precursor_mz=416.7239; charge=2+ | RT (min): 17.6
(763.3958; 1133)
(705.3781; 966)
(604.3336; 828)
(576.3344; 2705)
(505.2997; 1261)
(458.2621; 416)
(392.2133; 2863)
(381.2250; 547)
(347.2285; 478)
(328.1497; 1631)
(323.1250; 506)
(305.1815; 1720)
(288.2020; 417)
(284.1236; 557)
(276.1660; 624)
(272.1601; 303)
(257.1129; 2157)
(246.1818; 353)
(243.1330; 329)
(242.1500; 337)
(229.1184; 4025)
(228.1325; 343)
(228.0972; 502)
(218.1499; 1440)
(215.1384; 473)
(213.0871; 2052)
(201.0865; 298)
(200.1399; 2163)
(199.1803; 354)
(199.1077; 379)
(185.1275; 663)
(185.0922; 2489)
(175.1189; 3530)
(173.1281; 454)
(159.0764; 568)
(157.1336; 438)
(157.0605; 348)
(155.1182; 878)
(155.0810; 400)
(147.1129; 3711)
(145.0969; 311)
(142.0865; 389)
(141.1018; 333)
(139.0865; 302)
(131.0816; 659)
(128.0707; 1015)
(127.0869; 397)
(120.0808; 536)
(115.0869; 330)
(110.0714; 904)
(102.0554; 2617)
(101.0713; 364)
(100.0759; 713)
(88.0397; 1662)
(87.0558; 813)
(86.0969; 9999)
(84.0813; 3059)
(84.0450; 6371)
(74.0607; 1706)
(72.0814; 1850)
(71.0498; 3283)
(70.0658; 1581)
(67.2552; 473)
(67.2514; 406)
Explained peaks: 147.1129 = y1, 218.1499 = y2, 305.1815 = y3, 392.2133 = y4, 505.2997 = y5, 576.3344 = y6, 705.3781 = y7, 128.0707 = b1, 257.1129 = b2, 328.1497 = b3, 200.1399 = y2-H2O, 100.0759 = a1, 229.1184 = a2, 272.1601 = internal ALS, 74.0607 = imm(T), 84.0450 = imm(E-H2O), 84.0813 = imm(K-NH3), 86.0969 = imm(L/I), 102.0554 = imm(E)
Peptide: [+26.0157]-TEALSSAK
Posterior probability: 0.90
Monoisotopic mass: 831.4338 Da | Cleavages seen: 7 of 7 | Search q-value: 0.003 | Source protein: Gelsolin (GSN, A0A8I3P0N3) | Residues: 810-817 | Taxon: Canis lupus | Neutral mass: 831.433 Da | Order taken from the database: none

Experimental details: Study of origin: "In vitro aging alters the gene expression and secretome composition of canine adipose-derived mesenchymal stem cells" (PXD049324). The sample originates from Canis lupus familiaris. Conditions of this sample: strain: adipose-derived mesenchymal stem cells; material: secretome (conditioned culture medium); health: healthy donor; medium: serum-free DMEM low glucose, 48 h; extract: TCA/deoxycholate protein precipitation, trypsin digest. Proteins were cut into peptides with trypsin. Acquired on Q Exactive Plus.